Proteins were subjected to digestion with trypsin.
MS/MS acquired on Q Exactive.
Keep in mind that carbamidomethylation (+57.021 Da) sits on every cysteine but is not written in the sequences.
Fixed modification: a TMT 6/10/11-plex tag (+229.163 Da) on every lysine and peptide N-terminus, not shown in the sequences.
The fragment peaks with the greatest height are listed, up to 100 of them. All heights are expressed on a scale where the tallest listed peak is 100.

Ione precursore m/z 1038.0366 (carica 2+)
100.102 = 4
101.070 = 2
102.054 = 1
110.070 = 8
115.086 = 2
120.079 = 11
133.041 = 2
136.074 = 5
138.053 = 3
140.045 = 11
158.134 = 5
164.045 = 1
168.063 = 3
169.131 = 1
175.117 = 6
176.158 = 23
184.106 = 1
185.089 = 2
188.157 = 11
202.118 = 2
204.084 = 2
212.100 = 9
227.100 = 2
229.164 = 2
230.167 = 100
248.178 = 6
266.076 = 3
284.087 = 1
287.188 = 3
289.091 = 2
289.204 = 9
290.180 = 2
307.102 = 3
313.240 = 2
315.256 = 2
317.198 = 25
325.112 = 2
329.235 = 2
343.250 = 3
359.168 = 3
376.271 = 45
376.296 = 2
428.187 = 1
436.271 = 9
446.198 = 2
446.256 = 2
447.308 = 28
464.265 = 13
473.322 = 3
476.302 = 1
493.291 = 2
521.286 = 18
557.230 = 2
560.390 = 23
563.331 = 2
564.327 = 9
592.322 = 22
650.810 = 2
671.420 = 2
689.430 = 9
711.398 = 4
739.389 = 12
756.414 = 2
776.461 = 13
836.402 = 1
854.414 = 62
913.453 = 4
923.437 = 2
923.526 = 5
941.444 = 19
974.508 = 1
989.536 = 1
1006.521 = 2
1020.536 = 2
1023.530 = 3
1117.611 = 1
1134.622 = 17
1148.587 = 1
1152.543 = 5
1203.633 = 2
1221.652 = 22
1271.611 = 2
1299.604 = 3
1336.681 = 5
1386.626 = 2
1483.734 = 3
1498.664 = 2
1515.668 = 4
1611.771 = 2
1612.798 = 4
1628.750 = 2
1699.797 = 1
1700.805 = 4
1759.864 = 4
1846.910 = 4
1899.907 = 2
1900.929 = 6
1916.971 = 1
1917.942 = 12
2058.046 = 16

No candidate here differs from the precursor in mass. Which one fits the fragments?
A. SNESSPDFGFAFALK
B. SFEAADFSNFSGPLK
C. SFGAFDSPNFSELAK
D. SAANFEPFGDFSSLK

Choose C, SFGAFDSPNFSELAK. For the b and y ions, the match counts are 5 for A, 4 for B, 23 for C and 3 for D.

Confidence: 0.99
What each peak is:
y_1	376.271
y_2	447.308
y_3	560.390
y_4	689.430
y_5	776.461
y_6	923.526
y_8	1134.622
y_9	1221.652
y_10	1336.681
y_11	1483.734
b_1	317.198
b_2	464.265
b_3	521.286
b_4	592.322
b_5	739.389
b_6	854.414
b_7	941.444
b_9	1152.543
b_10	1299.604
b_11	1386.626
b_12	1515.668
b_13	1628.750
b_14	1699.797
y_4-H2O	671.420
y_7-NH3	1020.536
y_9-H2O	1203.633
b_2-H2O	446.256
b_6-H2O	836.402
b_7-H2O	923.437
a_1	289.204
a_2	436.271
a_3	493.291
a_4	564.327
a_5	711.398
a_7	913.453
a_10	1271.611
PN-CO internal	184.106
SP internal	185.089
PN internal	212.100
PNF internal	359.168
SPNF internal	446.198
imm E	102.054
imm F	120.079
cleaved tag	230.167